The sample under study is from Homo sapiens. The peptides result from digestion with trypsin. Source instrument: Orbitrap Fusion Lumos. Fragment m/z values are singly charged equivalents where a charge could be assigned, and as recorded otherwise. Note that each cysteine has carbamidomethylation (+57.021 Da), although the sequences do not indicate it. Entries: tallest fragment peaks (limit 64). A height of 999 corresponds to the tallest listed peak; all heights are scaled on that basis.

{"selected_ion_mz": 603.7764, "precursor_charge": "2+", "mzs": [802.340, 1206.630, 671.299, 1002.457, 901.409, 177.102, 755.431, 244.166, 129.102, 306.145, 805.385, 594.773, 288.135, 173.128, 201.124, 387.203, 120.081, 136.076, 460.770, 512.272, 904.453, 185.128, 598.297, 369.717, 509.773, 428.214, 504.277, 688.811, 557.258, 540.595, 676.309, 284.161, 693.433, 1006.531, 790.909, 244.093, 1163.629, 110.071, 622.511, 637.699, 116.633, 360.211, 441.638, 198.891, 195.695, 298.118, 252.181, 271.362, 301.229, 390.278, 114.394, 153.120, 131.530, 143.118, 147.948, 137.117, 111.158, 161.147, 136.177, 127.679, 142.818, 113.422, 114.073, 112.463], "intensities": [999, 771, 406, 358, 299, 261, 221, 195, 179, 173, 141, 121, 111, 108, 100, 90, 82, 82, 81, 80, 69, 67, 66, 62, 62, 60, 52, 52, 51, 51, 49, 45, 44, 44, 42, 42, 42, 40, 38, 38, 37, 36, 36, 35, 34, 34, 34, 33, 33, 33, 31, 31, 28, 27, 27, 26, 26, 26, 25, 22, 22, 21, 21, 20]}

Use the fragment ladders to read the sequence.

From precursor m/z 603.7764 and charge 2+, the neutral mass comes to 1205.538 Da.

From a start of water plus a proton (19.018), the y ions read from the C-terminal end:
y1 185.128: +166.110 = R(+10.01)
y3 428.214: +243.086 = a gap that may be D + Q, or E + N, or G + W (this step gives no order)
y4 557.258: +129.044 = E
y5 671.299: +114.041 = N
y6 802.340: +131.041 = M
y7 901.409: +99.069 = V
y8 1002.457: +101.048 = T
MH+ - last y ion: 204.09 = a gap that may be F + G (this step gives no order)

From these steps alone: [gap 204.09]TVMNE[gap 243.086]R(+10.01).

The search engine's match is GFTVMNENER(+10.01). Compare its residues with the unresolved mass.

GF accounts for the 204.09 gap (calc. 204.090).
NE accounts for the 243.086 gap (calc. 243.086).
Total: 1205.537 Da calculated, 1205.538 Da from the precursor.

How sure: very high
Ion assignments: Imm-F = 120.081; internal-TV-CO = 173.128; a2 = 177.102; y1 = 185.128; internal-TV = 201.124; internal-NE = 244.093; b3-H2O = 288.135; b3 = 306.145; b4-H2O = 387.203; y3 = 428.214; y4 = 557.258; prec-H2O++ = 594.773; y5 = 671.299; y6 = 802.340; y7 = 901.409; y8 = 1002.457